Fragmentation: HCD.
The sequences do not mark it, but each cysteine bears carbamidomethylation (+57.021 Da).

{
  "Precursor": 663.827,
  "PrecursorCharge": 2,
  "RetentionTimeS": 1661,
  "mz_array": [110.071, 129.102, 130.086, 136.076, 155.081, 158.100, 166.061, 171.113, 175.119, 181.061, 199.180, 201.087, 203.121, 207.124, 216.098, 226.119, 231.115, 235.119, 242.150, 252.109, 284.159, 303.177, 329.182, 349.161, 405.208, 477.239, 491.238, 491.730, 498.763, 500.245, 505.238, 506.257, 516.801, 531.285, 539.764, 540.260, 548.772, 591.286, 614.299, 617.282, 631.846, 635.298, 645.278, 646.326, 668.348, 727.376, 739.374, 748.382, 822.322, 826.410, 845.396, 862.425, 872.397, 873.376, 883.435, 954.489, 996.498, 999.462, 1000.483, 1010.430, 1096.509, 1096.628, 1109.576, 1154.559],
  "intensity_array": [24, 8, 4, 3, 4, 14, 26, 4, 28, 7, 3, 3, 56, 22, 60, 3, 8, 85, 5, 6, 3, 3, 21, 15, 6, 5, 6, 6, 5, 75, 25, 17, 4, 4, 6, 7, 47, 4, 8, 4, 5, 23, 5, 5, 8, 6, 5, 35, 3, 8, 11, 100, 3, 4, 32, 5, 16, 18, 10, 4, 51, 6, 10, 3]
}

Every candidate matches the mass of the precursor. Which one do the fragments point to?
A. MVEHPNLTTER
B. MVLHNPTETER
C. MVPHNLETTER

Which one? C, MVPHNLETTER.

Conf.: 99%
Interpreted peaks: y1 175.119 | y3 405.208 | y4 506.257 | y5 635.298 | y6 748.382 | y7 862.425 | y8^2+ 500.245 | y9^2+ 548.772 | b2 231.115 | y5-H2O 617.282 | y7-NH3 845.396 | y8-H2O^2+ 491.238 | y8-NH3^2+ 491.730 | y9-H2O^2+ 539.764 | y9-NH3^2+ 540.260 | a2 203.121 | internal PH-CO 207.124 | internal PH 235.119 | internal HN 252.109 | internal PHN 349.161 | internal PHNLE 591.286 | Imm-H 110.071